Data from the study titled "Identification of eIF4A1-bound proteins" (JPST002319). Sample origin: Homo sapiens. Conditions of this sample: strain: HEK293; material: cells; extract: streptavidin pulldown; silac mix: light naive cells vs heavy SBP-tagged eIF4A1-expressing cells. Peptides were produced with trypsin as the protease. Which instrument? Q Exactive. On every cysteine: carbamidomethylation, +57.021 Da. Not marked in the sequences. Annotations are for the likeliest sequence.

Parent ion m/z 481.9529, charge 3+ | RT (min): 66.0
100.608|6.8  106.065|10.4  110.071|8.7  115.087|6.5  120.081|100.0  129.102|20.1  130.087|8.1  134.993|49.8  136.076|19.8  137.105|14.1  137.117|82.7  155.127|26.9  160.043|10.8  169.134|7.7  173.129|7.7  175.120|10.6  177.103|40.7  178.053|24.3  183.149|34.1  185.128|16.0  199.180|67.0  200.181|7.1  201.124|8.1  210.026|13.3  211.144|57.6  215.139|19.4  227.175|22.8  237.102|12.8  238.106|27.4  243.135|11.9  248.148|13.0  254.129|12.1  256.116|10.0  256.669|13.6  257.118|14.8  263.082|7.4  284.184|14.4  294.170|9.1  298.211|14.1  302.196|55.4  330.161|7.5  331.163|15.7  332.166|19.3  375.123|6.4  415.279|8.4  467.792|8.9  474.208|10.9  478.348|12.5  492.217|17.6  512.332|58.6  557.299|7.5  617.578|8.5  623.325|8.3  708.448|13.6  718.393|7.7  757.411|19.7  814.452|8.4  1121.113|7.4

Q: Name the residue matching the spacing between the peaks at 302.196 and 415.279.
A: The residue mass of leucine or isoleucine (L/I) is 113.084, which matches the gap of 113.083.

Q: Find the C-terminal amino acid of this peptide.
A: That is lysine (K).

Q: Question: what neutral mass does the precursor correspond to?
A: 1442.837 Da, calculated as (m/z − 1.00728) × 3.

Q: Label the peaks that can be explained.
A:
120.081 → imm. F
137.117 → y1-H2O
199.180 → a2
512.332 → y4
302.196 → y2
155.127 → y1
227.175 → b2
284.184 → y2-H2O
708.448 → y6
256.669 → y4++
415.279 → y3
718.393 → b6-H2O

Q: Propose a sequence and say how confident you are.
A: LLEEK(+8.01)DPVPLFK(+8.01)
Chance of being right: 99%

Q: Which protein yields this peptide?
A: Large ribosomal subunit protein bL28m (MRPL28, Q13084), residues 217 to 228.

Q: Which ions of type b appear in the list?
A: b2.